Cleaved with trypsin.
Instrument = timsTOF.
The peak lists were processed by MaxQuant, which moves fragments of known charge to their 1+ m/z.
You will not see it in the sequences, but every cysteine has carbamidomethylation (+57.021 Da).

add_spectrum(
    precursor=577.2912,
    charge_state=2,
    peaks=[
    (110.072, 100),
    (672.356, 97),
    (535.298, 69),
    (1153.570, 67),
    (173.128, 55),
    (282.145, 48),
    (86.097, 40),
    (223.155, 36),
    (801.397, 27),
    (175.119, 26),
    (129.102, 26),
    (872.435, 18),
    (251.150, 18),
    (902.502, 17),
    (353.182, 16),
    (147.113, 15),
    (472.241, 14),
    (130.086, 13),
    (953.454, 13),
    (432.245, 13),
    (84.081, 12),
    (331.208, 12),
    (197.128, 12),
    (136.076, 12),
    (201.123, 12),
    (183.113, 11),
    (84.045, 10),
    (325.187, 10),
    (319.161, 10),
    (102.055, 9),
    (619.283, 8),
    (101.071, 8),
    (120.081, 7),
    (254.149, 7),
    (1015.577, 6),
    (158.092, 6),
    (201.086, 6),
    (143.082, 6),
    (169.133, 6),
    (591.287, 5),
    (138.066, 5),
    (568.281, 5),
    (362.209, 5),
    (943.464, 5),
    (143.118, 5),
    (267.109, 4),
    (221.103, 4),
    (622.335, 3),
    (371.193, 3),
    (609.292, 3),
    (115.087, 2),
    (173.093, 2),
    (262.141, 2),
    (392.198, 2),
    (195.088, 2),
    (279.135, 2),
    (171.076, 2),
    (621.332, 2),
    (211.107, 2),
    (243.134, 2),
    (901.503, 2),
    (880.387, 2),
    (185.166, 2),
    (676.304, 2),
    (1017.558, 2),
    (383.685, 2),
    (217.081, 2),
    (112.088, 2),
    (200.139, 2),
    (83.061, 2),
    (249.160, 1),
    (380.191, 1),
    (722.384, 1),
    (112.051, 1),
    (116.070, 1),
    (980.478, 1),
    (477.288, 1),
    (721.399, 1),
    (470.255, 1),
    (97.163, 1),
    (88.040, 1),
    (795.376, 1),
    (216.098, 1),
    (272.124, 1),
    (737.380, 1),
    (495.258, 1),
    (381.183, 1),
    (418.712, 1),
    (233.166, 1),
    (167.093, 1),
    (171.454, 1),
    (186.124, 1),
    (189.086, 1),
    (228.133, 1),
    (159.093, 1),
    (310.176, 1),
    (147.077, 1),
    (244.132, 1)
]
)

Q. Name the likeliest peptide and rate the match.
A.
#1 (pyro)-QVAAEHGFGVR: near certain

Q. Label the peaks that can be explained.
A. a1 at 84.045, imm Q at 101.071, imm E at 102.055, imm H at 110.072, imm R-NH3 at 112.088, int(AA-CO) at 115.087, imm F at 120.081, int(AA) at 143.082, y1-NH3 at 158.092, int(HG-CO) at 167.093, int(AE-CO) at 173.093, y1 at 175.119, a2 at 183.113, int(HG) at 195.088, int(AE) at 201.086, b2 at 211.107, a3 at 254.149, int(EH) at 267.109, int(AAE) at 272.124, b3 at 282.145, a4 at 325.187, y3 at 331.208, b4 at 353.182, int(VAAE) at 371.193, y7-H2O++ at 392.198, y9++ at 472.241, y5 at 535.298, precursor-H2O++ at 568.281, a6 at 591.287, b6 at 619.283, y6 at 672.356, b7 at 676.304, y7 at 801.397, y8 at 872.435, b9 at 880.387, y9 at 943.464, precursor at 1153.570